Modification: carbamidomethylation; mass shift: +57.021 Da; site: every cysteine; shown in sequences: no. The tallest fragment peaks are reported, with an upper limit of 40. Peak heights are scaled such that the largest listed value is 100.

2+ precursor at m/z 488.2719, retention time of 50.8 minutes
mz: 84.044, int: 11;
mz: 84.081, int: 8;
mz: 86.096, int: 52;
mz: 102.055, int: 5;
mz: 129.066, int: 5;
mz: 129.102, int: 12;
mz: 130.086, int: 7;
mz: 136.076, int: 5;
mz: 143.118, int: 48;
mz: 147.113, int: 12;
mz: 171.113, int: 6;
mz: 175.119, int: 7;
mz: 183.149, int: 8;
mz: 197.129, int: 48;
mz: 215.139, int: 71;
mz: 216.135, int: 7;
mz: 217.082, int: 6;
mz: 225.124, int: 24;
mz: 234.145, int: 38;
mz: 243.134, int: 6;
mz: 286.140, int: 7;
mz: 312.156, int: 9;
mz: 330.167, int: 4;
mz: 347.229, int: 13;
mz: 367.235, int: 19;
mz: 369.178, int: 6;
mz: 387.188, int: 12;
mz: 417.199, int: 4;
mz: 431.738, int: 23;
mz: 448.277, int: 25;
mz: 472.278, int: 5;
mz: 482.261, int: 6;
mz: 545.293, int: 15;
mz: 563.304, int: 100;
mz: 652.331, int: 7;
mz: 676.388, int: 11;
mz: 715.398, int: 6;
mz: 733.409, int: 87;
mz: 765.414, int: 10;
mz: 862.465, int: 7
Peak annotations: 147.113 y1 +K, 234.145 y2 +S, 347.229 y3 +L, 448.277 y4 +T, 563.304 y5 +D, 676.388 y6 +I, 733.409 y7 +G, 243.134 b2 +EL, 129.102 y1-H2O, 130.086 y1-NH3, 216.135 y2-H2O, 545.293 y5-H2O, 715.398 y7-H2O, 225.124 b2-H2O, 102.055 a1, 215.139 a2, 143.118 internal LG-CO, 171.113 internal LG, 217.082 internal DT, 286.140 internal GID, 312.156 internal IDT-H2O, 330.167 internal IDT, 387.188 internal GIDT, 417.199 internal DTLS, 84.044 imm E-H2O, 84.081 imm K-NH3, 86.096 imm L/I
Best hit: ELGIDTLSK [99%]
Chemical formula: C42H74N10O16; Calculated monoisotopic mass: 974.5284 Da; Mass error: +0.8 ppm; Bond coverage: 7 of 8; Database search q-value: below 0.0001; Source protein: Protein kinase domain-containing protein (KIW84_041996, A0A9D4XA35); Location: 365-373; Observed mass: 974.529 Da

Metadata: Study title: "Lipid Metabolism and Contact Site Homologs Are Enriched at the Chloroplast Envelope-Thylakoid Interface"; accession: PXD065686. The sample comes from Lathyrus oleraceus. The peptides result from digestion with trypsin. Which instrument? Orbitrap Eclipse.